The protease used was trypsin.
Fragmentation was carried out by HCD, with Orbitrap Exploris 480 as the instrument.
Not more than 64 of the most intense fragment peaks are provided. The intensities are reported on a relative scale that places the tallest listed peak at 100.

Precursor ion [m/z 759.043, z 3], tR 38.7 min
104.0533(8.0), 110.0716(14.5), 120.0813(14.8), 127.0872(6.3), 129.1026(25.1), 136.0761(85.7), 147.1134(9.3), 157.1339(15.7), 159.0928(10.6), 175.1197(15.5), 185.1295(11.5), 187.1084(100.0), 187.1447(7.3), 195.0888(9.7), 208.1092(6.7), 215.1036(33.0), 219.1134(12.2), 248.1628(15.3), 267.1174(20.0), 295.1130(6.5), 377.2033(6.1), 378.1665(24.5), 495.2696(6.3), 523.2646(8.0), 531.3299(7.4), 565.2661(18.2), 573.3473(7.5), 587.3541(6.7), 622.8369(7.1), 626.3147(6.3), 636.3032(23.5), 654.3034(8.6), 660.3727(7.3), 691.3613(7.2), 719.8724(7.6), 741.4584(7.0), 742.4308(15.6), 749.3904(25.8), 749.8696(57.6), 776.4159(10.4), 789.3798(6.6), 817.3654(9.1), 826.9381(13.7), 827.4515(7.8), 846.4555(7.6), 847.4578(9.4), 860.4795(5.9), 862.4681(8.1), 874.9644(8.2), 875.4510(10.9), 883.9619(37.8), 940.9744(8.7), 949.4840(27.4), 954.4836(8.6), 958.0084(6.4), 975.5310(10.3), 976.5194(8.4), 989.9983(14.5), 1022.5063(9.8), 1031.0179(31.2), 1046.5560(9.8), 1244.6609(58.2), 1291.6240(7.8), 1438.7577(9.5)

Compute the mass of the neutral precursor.
The value is 2274.107 Da, the product of (m/z − 1.00728) and 3.

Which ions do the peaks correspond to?
147.1134: y1
248.1628: y2
377.2033: y3
565.2661: y5
636.3032: y6
749.3904: y7
862.4681: y8
1244.6609: y12
622.8369: y12^2+
691.3613: y13^2+
1438.7577: y14
719.8724: y14^2+
776.4159: y15^2+
826.9381: y16^2+
883.9619: y17^2+
949.4840: y18^2+
1031.0179: y19^2+
215.1036: b2
378.1665: b3
129.1026: y1-H2O
874.9644: y17-H2O^2+
940.9744: y18-NH3^2+
1022.5063: y19-NH3^2+
875.4510: b17-H2O^2+
187.1084: a2
157.1339: internal-LA-CO
185.1295: internal-LA
195.0888: internal-GH
267.1174: internal-YM-CO
295.1130: internal-YM
104.0533: imm. M
110.0716: imm. H
136.0761: imm. Y

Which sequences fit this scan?
DVYMNTLGHPGDLILAGMETK
Confidence: 99%